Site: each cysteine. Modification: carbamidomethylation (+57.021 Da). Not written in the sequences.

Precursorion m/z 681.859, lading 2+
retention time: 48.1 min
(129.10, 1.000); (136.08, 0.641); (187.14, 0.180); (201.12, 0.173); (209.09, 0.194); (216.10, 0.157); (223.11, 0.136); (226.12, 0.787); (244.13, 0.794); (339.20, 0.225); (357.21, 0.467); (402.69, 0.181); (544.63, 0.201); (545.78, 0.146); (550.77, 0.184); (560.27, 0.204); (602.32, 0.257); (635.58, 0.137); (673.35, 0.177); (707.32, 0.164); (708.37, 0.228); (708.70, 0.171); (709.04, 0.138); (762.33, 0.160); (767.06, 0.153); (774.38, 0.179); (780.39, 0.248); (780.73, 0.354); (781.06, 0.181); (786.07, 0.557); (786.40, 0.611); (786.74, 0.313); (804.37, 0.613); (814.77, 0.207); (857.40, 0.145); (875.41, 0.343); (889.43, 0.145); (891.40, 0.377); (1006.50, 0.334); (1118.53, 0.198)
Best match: DKISDSDKQTIL
Confidence: 90%
Other possibilities: none
Elemental formula: C57H99N15O23
Calculated monoisotopic mass: 1361.7038 Da
Explained intensity: 26%
Bond coverage: 4 of 11
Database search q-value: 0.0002
Precursor neutral mass: 1361.703 Da
Stretches of unproven order: D1-K2, S4-K8, Q9-T10
Identified fragments:
226.12 → b2-H2O
244.13 → b2
339.20 → b3-H2O
357.21 → b3
550.77 → b10-H2O^2+
889.43 → b8
1006.50 → y9
1118.53 → b10

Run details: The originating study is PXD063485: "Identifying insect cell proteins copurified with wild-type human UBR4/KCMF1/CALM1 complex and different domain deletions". The sample under study is from Trichoplusia ni. The sample: strain: High Five cells; material: purified recombinant human UBR4/KCMF1/CALM1 complex with copurified insect proteins; extract: HisTrap affinity and size-exclusion purification. The digest was prepared with Asp-N. Fragment spectra were generated by HCD and measured on Orbitrap Exploris 480.